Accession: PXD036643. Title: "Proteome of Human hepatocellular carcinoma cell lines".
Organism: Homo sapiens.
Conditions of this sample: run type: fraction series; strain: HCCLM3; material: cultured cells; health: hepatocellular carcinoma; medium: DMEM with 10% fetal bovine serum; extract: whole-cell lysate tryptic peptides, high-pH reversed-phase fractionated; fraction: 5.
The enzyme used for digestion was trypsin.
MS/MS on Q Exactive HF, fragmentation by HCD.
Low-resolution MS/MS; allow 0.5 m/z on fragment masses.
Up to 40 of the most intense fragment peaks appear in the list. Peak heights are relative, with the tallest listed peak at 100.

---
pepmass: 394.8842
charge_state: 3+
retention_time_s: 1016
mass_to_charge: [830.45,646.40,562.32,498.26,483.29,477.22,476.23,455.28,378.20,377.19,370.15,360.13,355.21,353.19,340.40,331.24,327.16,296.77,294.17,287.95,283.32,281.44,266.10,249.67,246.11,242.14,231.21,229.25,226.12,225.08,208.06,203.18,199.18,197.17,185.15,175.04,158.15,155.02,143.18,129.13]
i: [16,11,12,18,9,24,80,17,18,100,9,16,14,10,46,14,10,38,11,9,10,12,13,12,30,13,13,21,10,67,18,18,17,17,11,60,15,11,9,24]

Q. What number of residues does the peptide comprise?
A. 11 residues.

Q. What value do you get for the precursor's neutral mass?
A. 1181.631 Da, i.e. (m/z − 1.00728) × 3.

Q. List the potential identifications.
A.
  SHKPSGLVMAR 99%

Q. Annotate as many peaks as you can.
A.
175.04 → y1+
246.11 → y2+
377.19 → y3+
476.23 → y4+
646.40 → y6+
830.45 → y8+
225.08 → b2+
353.19 → b3+
197.17 → a2+
378.20 → y3+ isotope
477.22 → y4+ isotope

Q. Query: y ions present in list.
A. y1, y2, y3, y4, y6 and y8.